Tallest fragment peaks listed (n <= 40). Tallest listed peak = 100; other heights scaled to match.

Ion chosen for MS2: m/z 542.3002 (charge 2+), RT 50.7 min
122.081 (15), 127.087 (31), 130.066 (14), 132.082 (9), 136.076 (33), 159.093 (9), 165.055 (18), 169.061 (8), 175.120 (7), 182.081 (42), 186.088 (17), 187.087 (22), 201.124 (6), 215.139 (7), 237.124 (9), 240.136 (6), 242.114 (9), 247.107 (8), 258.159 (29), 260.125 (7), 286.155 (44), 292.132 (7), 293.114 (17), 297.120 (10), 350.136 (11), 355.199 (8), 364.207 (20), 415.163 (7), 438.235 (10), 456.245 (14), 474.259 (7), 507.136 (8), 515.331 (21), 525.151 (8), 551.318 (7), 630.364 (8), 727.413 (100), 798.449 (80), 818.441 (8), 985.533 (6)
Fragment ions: 159.09 is W immonium, 175.12 is y1, 258.16 is a2, 286.16 is b2, 355.20 is y6-H2O 2+, 364.21 is y6 2+, 456.25 is int(DVIQ), 515.33 is y4, 630.36 is y5, 727.41 is y6, 798.45 is y7
First choice: VWAPDVIQR 99%
Organism: Aspergillus oryzae

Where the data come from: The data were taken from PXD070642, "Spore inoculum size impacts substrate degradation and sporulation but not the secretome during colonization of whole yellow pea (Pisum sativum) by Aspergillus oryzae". The study's record names Lathyrus oleraceus and Aspergillus oryzae RIB40. Experimental condition: material: aqueous extract of colonized pea; time: 7 days; medium: whole yellow pea (solid-state fermentation). The proteins had been digested by trypsin. MS instrument: Orbitrap Exploris 480.